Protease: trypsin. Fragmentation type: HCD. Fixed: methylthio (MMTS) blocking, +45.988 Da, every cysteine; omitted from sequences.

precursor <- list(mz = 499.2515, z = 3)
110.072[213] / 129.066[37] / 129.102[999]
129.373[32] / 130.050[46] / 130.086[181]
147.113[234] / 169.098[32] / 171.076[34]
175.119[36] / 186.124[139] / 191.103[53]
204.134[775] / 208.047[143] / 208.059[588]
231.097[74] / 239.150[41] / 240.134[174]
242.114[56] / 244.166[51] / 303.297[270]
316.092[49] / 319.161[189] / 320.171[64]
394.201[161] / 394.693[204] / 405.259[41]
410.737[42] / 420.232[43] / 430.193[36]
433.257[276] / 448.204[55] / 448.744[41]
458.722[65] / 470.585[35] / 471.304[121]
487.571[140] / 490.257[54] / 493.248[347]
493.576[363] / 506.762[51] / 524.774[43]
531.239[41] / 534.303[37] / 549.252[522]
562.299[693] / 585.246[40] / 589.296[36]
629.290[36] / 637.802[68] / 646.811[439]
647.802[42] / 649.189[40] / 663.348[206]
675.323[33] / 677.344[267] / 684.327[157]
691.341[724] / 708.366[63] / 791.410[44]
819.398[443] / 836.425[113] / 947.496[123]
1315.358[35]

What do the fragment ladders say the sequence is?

Neutral mass 1494.733 Da (precursor m/z 499.2515, 3+).

Reading the y ions from the C-terminus, with water plus a proton (19.018) as the start:
y1 147.113: +128.095 = K
y2 204.134: +57.021 = G
y3 319.161: +115.027 = maybe D
y4 448.204: +129.043 = E
y5 549.252: +101.048 = T
y6 677.344: +128.092 = K
Step from the final y ion to the whole peptide (MH+): 818.40 = a gap of unknown composition

From the N-terminus, the b series, with one proton (1.007) as its origin:
b2 320.171: +319.164 = a mass that would fit R + Y
b3 433.257: +113.086 = L/I
b4 562.299: +129.042 = E
b5 691.341: +129.042 = E
b6 819.398: +128.057 = Q
b7 947.496: +128.098 = K

Partial sequence: [319.164]LEEQKTE[115.027]GK. Leu and Ile weigh the same, so both are written L.

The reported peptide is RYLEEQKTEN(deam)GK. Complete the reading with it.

- RY: calculated 319.164, observed 319.164
- N(deam): calculated 115.027, observed 115.027
Its calculated mass is 1494.731 Da, and the precursor gives 1494.733.

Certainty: 99%
Peak annotations: 147.113 -> y1, 204.134 -> y2, 319.161 -> y3, 448.204 -> y4, 549.252 -> y5, 677.344 -> y6, 320.171 -> b2, 433.257 -> b3, 562.299 -> b4, 691.341 -> b5, 819.398 -> b6, 947.496 -> b7, 524.774 -> b8++, 589.296 -> b9++, 646.811 -> b10++, 675.323 -> b11++, 129.102 -> y1-H2O, 130.086 -> y1-NH3, 186.124 -> y2-H2O, 430.193 -> y4-H2O, 531.239 -> y5-H2O, 394.201 -> y7-H2O++, 394.693 -> y7-NH3++, 458.722 -> y8-H2O++, 637.802 -> b10-H2O++, 405.259 -> a3, 534.303 -> a4, 663.348 -> a5, 791.410 -> a6, 493.248 -> p-H2O+++, 493.576 -> p-NH3+++, 231.097 -> TE internal